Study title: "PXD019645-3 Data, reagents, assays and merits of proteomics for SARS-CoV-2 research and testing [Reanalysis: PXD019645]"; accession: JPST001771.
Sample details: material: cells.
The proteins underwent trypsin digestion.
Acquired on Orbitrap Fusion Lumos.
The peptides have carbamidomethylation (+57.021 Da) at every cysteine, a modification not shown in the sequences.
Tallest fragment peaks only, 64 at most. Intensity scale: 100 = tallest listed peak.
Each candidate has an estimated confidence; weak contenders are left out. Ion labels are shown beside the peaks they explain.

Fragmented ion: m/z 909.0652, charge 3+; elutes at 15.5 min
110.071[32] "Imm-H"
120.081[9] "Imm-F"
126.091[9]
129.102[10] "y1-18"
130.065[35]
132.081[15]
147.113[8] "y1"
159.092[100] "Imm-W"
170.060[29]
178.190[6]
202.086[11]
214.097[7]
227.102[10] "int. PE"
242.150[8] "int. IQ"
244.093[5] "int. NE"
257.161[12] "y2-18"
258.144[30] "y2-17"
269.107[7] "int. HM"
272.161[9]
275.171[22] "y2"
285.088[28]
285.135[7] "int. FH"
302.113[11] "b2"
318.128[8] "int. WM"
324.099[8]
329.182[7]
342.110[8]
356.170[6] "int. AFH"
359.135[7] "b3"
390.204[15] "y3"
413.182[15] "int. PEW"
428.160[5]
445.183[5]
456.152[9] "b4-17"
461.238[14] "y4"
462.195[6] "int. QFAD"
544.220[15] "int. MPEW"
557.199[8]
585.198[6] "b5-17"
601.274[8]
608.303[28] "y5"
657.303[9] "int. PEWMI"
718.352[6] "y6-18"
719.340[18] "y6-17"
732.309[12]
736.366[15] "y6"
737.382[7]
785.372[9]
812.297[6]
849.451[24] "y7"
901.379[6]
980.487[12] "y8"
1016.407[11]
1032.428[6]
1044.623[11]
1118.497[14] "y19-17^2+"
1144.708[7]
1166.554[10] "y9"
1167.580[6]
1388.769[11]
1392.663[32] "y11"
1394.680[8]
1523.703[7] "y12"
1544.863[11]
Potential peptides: {"WDGNEGTSAFHMPEWMIQFADQK": "very strong"}
PTMs: none
Molecular formula: C122H169N31O37S2
Monoisotopic mass: 2724.1737 Da
Mass error: +0.0 ppm
Cleavages seen: 13 of 22
Neutral mass: 2724.174 Da
Order taken from the database: W1-D2, N4-H11, P13-E14